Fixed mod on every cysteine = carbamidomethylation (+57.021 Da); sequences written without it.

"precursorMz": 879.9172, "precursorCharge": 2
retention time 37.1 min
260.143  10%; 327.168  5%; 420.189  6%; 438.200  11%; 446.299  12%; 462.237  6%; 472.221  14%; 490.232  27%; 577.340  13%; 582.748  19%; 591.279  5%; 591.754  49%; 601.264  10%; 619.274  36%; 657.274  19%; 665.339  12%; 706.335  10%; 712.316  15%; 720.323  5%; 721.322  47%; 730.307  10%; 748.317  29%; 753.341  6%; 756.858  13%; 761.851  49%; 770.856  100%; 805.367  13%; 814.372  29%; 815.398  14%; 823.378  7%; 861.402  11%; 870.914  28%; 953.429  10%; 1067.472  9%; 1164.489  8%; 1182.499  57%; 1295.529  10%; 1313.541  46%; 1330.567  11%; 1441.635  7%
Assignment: EHRLECGANDMKVSL, probability 99%
Mass error: +0.5 ppm
Cleavages seen: 9 of 14
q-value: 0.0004
Organism: Homo sapiens
Neutral mass: 1757.820 Da
Explained peaks:
260.143  10% = int. MK; 327.168  5% = ?; 420.189  6% = ?; 438.200  11% = ?; 446.299  12% = y4; 462.237  6% = ?; 472.221  14% = ?; 490.232  27% = ?; 577.340  13% = y5; 582.748  19% = b10-H2O++; 591.279  5% = ?; 591.754  49% = b10++; 601.264  10% = ?; 619.274  36% = ?; 657.274  19% = b11++; 665.339  12% = b5; 706.335  10% = ?; 712.316  15% = b12-H2O++; 720.323  5% = ?; 721.322  47% = b12++; 730.307  10% = ?; 748.317  29% = ?; 753.341  6% = ?; 756.858  13% = ?; 761.851  49% = b13-H2O++; 770.856  100% = b13++; 805.367  13% = b14-H2O++; 814.372  29% = b14++; 815.398  14% = y14++; 823.378  7% = ?; 861.402  11% = ?; 870.914  28% = precursor-H2O++; 953.429  10% = b8; 1067.472  9% = b9; 1164.489  8% = b10-H2O; 1182.499  57% = b10; 1295.529  10% = b11-H2O; 1313.541  46% = b11; 1330.567  11% = ?; 1441.635  7% = b12

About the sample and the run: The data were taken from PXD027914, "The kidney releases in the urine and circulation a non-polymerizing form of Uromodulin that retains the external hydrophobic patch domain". Organism: Homo sapiens. Experimental condition: method: Orbitrap Fusion Lumos, chymotrypsin digest, EThcD. The protease here was chymotrypsin. Fragmentation | HCD.